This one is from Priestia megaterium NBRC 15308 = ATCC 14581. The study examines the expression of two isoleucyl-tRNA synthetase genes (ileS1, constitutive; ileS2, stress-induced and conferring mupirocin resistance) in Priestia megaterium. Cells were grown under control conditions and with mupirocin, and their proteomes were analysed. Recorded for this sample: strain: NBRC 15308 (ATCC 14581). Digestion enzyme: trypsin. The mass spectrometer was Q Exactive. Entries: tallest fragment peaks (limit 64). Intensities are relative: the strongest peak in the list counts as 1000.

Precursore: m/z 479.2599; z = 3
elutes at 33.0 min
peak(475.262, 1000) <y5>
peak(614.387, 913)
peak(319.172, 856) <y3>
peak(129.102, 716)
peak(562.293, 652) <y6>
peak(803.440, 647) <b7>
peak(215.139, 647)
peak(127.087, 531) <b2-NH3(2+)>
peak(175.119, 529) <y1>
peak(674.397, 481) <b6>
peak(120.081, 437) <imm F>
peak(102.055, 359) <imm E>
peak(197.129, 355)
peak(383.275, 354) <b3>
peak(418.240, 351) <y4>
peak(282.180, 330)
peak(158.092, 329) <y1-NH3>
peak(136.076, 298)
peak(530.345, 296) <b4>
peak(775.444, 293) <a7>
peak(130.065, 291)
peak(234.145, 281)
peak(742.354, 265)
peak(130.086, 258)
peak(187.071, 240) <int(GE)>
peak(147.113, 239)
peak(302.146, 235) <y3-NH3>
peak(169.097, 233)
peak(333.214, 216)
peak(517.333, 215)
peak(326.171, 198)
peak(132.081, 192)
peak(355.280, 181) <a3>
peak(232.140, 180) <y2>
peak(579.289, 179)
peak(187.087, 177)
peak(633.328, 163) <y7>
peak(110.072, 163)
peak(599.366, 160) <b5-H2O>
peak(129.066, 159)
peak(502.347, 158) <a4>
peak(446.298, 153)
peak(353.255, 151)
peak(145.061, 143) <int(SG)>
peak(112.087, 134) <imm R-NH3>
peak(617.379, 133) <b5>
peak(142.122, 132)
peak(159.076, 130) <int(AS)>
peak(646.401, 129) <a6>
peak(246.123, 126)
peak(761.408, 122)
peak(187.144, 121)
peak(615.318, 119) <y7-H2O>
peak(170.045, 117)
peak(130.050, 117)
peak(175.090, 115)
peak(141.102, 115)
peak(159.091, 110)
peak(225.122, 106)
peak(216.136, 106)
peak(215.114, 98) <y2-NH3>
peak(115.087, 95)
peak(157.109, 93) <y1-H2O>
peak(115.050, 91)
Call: RLIFSGEASGVSGR [confident, 99%]
Molecular formula: C61H102N20O20; Theoretical neutral mass: 1434.7579 Da; Matched intensity: 54%; Cleavages seen: 11 of 13; Protein's organism: Priestia megaterium; Neutral mass: 1434.758 Da
Further peaks fit a co-eluting peptide: EITPALVSK, charge 2, m/z 479.28; its peaks: y1 147.113, y2 234.145, y3 333.214, y4 446.298, y5 517.333, y6 614.387